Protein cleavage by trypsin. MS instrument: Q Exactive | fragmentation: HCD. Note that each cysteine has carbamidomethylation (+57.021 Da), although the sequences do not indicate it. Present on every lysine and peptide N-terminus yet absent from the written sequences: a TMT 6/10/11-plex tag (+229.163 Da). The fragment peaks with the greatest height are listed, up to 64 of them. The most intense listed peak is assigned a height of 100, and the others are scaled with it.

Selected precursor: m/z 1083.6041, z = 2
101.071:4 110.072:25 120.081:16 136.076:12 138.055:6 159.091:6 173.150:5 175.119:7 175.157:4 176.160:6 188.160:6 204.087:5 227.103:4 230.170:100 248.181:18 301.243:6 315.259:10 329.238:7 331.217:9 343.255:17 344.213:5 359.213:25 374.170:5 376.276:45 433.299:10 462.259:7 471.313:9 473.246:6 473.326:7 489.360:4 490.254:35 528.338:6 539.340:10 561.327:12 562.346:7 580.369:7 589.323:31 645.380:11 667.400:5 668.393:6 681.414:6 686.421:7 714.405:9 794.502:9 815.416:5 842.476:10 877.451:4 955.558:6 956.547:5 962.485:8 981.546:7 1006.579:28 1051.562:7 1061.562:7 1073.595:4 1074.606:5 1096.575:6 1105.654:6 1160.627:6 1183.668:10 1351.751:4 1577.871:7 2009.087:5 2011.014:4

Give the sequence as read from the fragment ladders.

In neutral form, the 2+ precursor at m/z 1083.6041 has a mass of 2165.194 Da.

The y series is read from the C-terminus and starts from water plus a proton (19.018):
y1 376.276: +357.258 = K(+229.16)
y3 580.369: +204.093 = a mass that would fit F + G
y4 681.414: +101.045 = T
y5 794.502: +113.088 = L/I
y7 1006.579: +212.077 = a mass that would fit D + P
y8 1105.654: +99.075 = V
y ion 1577.871: +472.217 = residues not identified by this step
From the end of the y ladder to the whole peptide (MH+): 588.33 = residues not identified by this step

From a start of one proton (1.007), the b ions read from the N-terminal end:
b1 359.213: +358.206 = E with the terminal +229.16
b2 490.254: +131.041 = M
b3 589.323: +99.069 = V
b5 815.416: +226.093 = a mass that would fit E + P
b6 962.485: +147.069 = F
b7 1061.562: +99.077 = V
b8 1160.627: +99.065 = V

What the steps support is EMV<226.093>FVV<212.077>LT<204.093>K; they leave the rest open. Each L may be isoleucine.

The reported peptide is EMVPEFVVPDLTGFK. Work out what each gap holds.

PE weighs 226.095, for the gap of 226.093.
PD weighs 212.080, for the gap of 212.077.
GF weighs 204.090, for the gap of 204.093.
Whole peptide: calculated 2165.185 Da, measured 2165.194.

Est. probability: 99%
Annotated peaks: 120.081: F immonium | 230.170: tag ion | 331.217: a1+ | 359.213: b1+ | 374.170: internal-PEF | 376.276: y1+ | 462.259: a2+ | 490.254: b2+ | 561.327: a3+ | 580.369: y3+ | 589.323: b3+ | 667.400: y10-H2O++ | 681.414: y4+ | 794.502: y5+ | 815.416: b5+ | 962.485: b6+ | 1006.579: y7+ | 1061.562: b7+ | 1074.606: p-H2O++ | 1105.654: y8+ | 1160.627: b8+ | 1577.871: y12+